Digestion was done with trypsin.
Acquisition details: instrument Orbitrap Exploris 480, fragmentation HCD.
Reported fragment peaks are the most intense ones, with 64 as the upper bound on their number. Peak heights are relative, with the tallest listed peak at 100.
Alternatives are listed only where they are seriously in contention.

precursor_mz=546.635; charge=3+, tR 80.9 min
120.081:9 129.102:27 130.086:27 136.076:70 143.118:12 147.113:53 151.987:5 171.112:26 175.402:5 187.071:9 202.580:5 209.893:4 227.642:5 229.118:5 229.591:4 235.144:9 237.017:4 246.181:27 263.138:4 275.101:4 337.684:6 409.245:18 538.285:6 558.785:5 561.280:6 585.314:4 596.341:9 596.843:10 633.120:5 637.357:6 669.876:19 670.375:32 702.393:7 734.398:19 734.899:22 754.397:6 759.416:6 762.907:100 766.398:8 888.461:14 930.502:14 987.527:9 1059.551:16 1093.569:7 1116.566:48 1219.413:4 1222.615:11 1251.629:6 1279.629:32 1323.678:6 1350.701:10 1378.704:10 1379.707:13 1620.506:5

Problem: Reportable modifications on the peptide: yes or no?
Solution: No.

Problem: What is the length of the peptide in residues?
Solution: Residue count: 14.

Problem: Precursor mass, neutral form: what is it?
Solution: Mass (neutral) 1636.883 Da, computed as (m/z − 1.00728) × 3.

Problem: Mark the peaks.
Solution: 147.113 y1+ +K; 246.181 y2+ +V; 409.245 y3+ +Y; 538.285 y4+ +E; 637.357 y5+ +V; 766.398 y6+ +E; 596.341 y10++; 669.876 y11++ +F; 734.398 y12++ +E; 762.907 y13++ +G; 171.112 b2+ +LG; 337.684 b6++; 129.102 y1-H2O+; 130.086 y1-NH3+; 754.397 y13-NH3++; 143.118 a2+; 187.071 GE internal; 229.118 VE internal; 235.144 YV-CO internal; 263.138 YV internal; 120.081 imm F; 136.076 imm Y; 596.843 y10++ isotope; 734.899 y12++ isotope

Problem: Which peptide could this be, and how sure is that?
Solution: LGEFARVVEVEYVK
Confidence: 0.99

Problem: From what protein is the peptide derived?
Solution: Protein phosphatase PP2A regulatory subunit A (LOC113494680, A0A7E5VKT5), residues 191 to 204.